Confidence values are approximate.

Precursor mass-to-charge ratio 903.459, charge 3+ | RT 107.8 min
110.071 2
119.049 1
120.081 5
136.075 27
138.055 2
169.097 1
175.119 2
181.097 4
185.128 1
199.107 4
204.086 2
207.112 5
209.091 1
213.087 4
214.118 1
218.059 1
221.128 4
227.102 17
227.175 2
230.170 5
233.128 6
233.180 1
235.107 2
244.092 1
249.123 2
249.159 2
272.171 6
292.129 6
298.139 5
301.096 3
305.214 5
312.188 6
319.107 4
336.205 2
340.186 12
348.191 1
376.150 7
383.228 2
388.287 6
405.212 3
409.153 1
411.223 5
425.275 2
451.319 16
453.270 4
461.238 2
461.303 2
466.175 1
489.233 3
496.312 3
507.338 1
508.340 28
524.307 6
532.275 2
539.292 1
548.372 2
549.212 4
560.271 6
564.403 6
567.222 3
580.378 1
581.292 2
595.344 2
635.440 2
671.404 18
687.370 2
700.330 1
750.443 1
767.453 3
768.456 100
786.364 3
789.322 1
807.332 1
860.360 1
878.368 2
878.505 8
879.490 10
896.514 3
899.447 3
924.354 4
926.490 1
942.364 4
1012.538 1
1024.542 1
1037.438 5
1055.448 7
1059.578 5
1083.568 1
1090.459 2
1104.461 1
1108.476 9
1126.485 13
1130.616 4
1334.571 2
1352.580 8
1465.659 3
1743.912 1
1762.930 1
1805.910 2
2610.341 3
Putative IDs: {"TFC[+57.0215]GTPDYIAPEIIAYQPYGK[+304.2071]": "confident"}
Modifications: carbamidomethylation on C3 and a TMTpro tag on K21
Chemical formula: C120[13C]7H187N25[15N]2O36S
Matched intensity: 78%
Bond coverage: 16 of 20
Stretches of unproven order: T1-F2, P6-Y8, P11-E12
Labelled peaks:
ion	m/z
y(1)	451.32
y(2)	508.34
y(3)	671.40
y(3)++	336.21
y(4)	768.46
y(5)	896.51
y(6)	1059.58
y(7)	1130.62
b(2)	249.12
b(3)	409.15
b(4)	466.18
b(5)	567.22
b(8)	942.36
b(9)	1055.45
b(10)	1126.49
b(12)	1352.58
b(13)	1465.66
y(4)-H2O	750.44
y(5)-NH3	879.49
b(5)-H2O	549.21
b(8)-H2O	924.35
b(9)-H2O	1037.44
b(10)-H2O	1108.48
b(12)-H2O	1334.57
a(2)	221.13
AP internal	169.10
TP-H2O internal	181.10
IA internal	185.13
TP internal	199.11
AY-CO internal	207.11
PE-H2O internal	209.09
PD internal	213.09
C[+57.0215]G internal	218.06
PE internal	227.10
II internal	227.18
AY internal	235.11
YQ internal	292.13
APE internal	298.14
C[+57.0215]GT-H2O internal	301.10
C[+57.0215]GT internal	319.11
PEI internal	340.19
YIA internal	348.19
PDY internal	376.15
IAPE internal	411.22
PEII internal	453.27
PDYI internal	489.23
PEIIA internal	524.31
PDYIA internal	560.27
PEIIAY internal	687.37
F immonium	120.08
Y immonium	136.08
tag ion	305.21

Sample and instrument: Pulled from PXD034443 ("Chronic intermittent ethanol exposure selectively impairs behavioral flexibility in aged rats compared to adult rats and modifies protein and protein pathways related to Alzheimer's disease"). Species: Rattus norvegicus. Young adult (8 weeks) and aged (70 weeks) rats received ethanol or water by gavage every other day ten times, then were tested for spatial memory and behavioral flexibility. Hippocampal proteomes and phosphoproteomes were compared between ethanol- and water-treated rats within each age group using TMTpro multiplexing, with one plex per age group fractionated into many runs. Sample details: material: hippocampus; time: aged (70 weeks old at start); extract: phosphopeptide enrichment; tmt mix: ethanol gavage and water gavage rats; fraction: 4. Protease for the digest: trypsin. Instrument for these spectra: Q Exactive HF.